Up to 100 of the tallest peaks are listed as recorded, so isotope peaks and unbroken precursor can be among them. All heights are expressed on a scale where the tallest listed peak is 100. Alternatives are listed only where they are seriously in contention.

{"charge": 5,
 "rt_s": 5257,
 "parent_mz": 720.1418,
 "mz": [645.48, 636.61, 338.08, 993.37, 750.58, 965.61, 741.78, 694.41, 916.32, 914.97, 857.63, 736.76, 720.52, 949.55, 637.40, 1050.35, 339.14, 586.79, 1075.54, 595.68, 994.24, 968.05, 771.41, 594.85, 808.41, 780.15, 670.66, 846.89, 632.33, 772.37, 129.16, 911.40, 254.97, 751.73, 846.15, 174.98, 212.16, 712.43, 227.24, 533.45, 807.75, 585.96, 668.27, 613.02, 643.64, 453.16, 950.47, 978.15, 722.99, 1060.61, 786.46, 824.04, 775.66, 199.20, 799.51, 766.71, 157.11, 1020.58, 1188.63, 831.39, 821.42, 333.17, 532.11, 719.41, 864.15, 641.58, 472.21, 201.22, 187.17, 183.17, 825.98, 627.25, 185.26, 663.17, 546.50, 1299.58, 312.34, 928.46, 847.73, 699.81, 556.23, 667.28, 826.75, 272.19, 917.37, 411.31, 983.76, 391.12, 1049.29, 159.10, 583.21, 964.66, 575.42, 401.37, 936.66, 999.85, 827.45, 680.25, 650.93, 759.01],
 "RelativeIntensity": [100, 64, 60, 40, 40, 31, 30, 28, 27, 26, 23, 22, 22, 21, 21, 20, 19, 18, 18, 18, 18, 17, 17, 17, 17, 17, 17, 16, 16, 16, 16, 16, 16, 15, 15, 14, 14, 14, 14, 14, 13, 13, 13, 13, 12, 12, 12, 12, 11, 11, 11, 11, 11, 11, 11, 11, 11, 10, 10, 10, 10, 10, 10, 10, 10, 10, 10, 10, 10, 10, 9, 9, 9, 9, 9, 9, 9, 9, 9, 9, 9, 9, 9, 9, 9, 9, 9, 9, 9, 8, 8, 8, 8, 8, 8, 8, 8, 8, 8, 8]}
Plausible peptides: unassigned
Measured neutral mass: 3595.673 Da

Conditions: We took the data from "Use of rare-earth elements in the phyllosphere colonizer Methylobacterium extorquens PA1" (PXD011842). The sample originates from Methylorubrum extorquens PA1. The sample: strain: PA1; material: bacterial cells. Digested with trypsin. Precursors were fragmented using HCD; instrument: Orbitrap Fusion. Expect fragment mass errors of up to 0.5 m/z.